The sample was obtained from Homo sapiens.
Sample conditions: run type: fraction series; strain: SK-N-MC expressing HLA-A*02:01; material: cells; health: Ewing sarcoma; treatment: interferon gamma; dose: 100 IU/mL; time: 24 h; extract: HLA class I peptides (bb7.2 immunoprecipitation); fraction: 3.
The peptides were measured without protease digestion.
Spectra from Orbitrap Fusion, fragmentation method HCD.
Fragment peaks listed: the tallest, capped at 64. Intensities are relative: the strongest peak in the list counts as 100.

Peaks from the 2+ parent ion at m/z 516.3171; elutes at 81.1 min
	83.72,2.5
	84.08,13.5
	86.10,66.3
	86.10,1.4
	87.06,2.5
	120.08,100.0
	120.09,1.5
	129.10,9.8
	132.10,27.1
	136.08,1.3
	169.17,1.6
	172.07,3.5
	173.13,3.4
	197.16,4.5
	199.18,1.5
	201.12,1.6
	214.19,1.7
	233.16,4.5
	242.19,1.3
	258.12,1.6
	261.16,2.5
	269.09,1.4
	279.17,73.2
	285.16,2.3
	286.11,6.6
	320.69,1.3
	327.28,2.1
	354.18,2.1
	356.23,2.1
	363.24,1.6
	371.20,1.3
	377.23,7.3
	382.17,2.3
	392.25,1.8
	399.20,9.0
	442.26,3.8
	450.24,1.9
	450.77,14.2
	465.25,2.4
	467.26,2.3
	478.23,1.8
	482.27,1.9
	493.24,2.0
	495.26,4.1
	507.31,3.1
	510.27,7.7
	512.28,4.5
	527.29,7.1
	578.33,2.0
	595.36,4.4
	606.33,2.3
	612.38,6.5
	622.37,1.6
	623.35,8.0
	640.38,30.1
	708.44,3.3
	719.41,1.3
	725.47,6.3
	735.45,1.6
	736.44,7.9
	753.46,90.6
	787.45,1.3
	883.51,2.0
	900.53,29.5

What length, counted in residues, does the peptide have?
Its length is 9 residues.

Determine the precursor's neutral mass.
It is 1030.620 Da, since (m/z − 1.00728) × 2 gives that value.

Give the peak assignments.
132.10: y1 +L; 279.17: y2 +F; 392.25: y3 +I; 242.19: b2 +KI; 356.23: b3 +N; 527.29: b5 +GN; 640.38: b6 +L; 320.69: b6^2; 753.46: b7 +I; 377.23: b7^2; 900.53: b8 +F; 450.77: b8^2; 261.16: y2-H2O; 510.27: b5-NH3; 622.37: b6-H2O; 623.35: b6-NH3; 735.45: b7-H2O; 736.44: b7-NH3; 883.51: b8-NH3; 442.26: b8-NH3^2; 214.19: a2; 612.38: a6; 725.47: a7; 507.31: precursor-H2O^2; 172.07: int. NG; 285.16: int. ING; 286.11: int. NGN; 399.20: int. INGN; 84.08: K-NH3 immonium; 86.10: L/I immonium; 87.06: N immonium; 120.08: F immonium

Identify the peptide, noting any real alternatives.
KINGNLIFL
Confidence: 99%

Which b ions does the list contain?
b2, b3, b5, b6, b7 and b8.